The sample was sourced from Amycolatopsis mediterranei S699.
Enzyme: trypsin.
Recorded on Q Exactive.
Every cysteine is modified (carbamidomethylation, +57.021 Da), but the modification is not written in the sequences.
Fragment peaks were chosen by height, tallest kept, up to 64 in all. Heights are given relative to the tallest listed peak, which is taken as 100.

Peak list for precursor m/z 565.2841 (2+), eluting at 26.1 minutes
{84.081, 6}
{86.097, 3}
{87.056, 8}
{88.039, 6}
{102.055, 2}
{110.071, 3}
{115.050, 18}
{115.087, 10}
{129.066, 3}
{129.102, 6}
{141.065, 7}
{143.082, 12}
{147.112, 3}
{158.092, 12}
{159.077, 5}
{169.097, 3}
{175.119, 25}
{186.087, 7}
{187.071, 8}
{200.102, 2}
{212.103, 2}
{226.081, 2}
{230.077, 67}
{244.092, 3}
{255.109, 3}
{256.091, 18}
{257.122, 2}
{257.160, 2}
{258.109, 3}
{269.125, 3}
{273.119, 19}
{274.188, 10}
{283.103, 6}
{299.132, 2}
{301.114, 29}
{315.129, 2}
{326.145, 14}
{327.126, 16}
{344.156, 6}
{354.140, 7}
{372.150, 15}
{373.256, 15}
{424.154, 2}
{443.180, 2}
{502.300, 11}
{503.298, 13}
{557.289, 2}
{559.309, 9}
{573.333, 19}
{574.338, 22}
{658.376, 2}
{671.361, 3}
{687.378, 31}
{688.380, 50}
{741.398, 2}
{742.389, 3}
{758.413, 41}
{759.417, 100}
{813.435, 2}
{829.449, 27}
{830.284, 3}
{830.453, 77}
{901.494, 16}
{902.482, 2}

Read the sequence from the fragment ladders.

Precursor m/z 565.2841 at 2+ works out to 1128.554 Da neutral mass.

y series, read from the C-terminus, starting from water plus a proton (19.018):
y1 175.119: +156.101 = R
y2 274.188: +99.069 = V
y3 373.256: +99.068 = V
y4 502.300: +129.044 = E
y5 573.333: +71.033 = A
y6 687.378: +114.045 = N
y7 758.413: +71.035 = A
y8 829.449: +71.036 = A
From: last y ion; to: whole peptide (MH+); difference: 300.11 = possibly H + Y, or N + W (order not shown)

The b series is read from the N-terminus and starts from a proton (1.007):
b ion 115.050: +114.043 = maybe N, or G + G
b ion 230.077: +115.027 = D
b ion 301.114: +71.037 = A
b ion 372.150: +71.036 = A
b ion 443.180: +71.030 = A

The steps fix [114.043]DAAANAEVVR, where a mass stands for residues that they leave open.

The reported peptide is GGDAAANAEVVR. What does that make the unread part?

Gap 114.043 -> GG (114.043)
The peptide's calculated mass is 1128.552 Da.

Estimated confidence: confident
Labelled peaks:
175.119 y1
274.188 y2
373.256 y3
502.300 y4
573.333 y5
687.378 y6
758.413 y7
829.449 y8
115.050 b2
230.077 b3
301.114 b4
372.150 b5
443.180 b6
158.092 y1-NH3
257.160 y2-NH3
741.398 y7-NH3
283.103 b4-H2O
354.140 b5-H2O
87.056 a2
273.119 a4
344.156 a5
115.087 int(AA-CO)
143.082 int(AA)
159.077 int(DA-CO)
186.087 int(AN)
187.071 int(DA)
244.092 int(GDA)
257.122 int(AAN)
258.109 int(DAA)
315.129 int(NAE)
88.039 D immonium
102.055 E immonium